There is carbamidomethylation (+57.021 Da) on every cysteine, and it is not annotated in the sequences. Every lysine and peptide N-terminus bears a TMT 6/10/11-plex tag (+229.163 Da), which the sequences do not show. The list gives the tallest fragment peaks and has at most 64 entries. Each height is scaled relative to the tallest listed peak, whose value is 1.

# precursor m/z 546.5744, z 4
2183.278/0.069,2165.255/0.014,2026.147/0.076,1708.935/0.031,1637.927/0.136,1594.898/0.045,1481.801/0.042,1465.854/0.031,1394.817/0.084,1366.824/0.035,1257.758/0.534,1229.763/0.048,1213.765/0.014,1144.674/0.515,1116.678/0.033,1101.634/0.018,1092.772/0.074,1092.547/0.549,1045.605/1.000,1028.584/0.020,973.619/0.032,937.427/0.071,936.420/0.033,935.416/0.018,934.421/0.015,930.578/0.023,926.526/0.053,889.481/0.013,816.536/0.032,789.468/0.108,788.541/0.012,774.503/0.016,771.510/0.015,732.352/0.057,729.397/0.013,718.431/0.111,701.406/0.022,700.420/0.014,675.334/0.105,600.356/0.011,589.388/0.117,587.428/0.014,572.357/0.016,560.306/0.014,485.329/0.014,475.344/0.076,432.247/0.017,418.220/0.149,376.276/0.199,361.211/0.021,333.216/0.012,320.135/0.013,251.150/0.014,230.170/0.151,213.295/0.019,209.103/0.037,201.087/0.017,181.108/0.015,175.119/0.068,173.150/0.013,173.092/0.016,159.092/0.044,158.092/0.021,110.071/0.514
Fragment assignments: immonium H 110.071; int(AE-CO) 173.092; int(HA-CO) 181.108; int(AE) 201.087; int(HA) 209.103; tag ion 230.170; int(LH) 251.150; y1+ 376.276; y2+ 475.344; y3-NH3+ 572.357; b1+ 587.428; y3+ 589.388; y4-H2O+ 700.420; y4-NH3+ 701.406; y4+ 718.431; a3+ 788.541; y5+ 789.468; b3+ 816.536; y6+ 926.526; b4+ 930.578; b5-NH3+ 1028.584; b5+ 1045.605; a6+ 1116.678; b6+ 1144.674; a7+ 1229.763; b7+ 1257.758; a8+ 1366.824; b8+ 1394.817; b9+ 1465.854; b10+ 1594.898; b11+ 1708.935; parent+ 2183.278
Proposed peptides:
1) KTQNDVLHAENVK (prob. 0.99)
Calculated mass: 2182.2679 Da
Precursor error: +0.3 ppm
Intensity explained: 70%
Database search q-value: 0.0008
Protein: Radixin (RDX, P35241)
Precursor neutral mass: 2182.268 Da
Order not shown by the fragments: T2-Q3

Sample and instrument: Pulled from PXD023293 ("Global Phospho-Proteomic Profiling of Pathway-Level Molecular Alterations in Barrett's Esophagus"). In terms of species, the sample is from Homo sapiens. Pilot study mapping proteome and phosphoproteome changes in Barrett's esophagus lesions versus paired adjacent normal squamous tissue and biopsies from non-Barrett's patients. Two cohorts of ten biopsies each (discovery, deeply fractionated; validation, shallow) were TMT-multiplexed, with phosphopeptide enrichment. Proteins were subjected to digestion with trypsin. The instrument in this experiment was Q Exactive HF-X. Processing: isotope clusters collapsed and converted to charge 1; other peaks left as measured.